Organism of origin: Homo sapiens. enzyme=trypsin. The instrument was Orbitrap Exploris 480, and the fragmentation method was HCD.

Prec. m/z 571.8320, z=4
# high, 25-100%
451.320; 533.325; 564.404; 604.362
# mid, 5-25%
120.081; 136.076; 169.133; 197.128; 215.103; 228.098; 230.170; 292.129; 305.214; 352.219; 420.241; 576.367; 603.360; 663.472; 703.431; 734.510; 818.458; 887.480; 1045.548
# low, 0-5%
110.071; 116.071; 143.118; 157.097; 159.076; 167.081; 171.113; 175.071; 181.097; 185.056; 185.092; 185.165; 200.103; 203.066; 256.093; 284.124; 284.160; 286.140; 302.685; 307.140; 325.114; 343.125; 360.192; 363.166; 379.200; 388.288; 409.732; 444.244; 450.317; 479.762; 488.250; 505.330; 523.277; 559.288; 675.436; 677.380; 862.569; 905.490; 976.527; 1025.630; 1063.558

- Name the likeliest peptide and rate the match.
  (tmtpro)-DLAVDSASPVYQAVIK(tmtpro) (0.99)

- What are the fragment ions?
  136.076 -> Imm-Y; 143.118 -> AV-CO internal; 157.097 -> SP-CO internal; 159.076 -> SA internal; 167.081 -> SP-H2O internal; 169.133 -> PV-CO internal; 171.113 -> AV internal; 175.071 -> DS-CO internal; 185.056 -> DS-H2O internal; 185.092 -> SP internal; 197.128 -> PV internal; 200.103 -> QA internal; 203.066 -> DS internal; 215.103 -> VD internal; 284.160 -> SPV internal; 286.140 -> AVD internal; 292.129 -> YQ internal; 305.214 -> tag ion; 360.192 -> PVY internal; 363.166 -> YQA internal; 420.241 -> b1; 451.320 -> y1; 488.250 -> PVYQ internal; 505.330 -> a2; 533.325 -> b2; 559.288 -> PVYQA internal; 564.404 -> y2; 576.367 -> a3; 604.362 -> b3; 663.472 -> y3; 675.436 -> a4; 703.431 -> b4; 734.510 -> y4; 818.458 -> b5; 862.569 -> y5; 887.480 -> b6-H2O; 905.490 -> b6; 976.527 -> b7; 1025.630 -> y6; 1045.548 -> b8-H2O; 1063.558 -> b8

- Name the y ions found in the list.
  y1, y2, y3, y4, y5 and y6.

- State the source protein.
  LIM domain-binding protein 3 (LDB3, O75112), residues 236 to 251.

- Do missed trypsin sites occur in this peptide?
  No, none.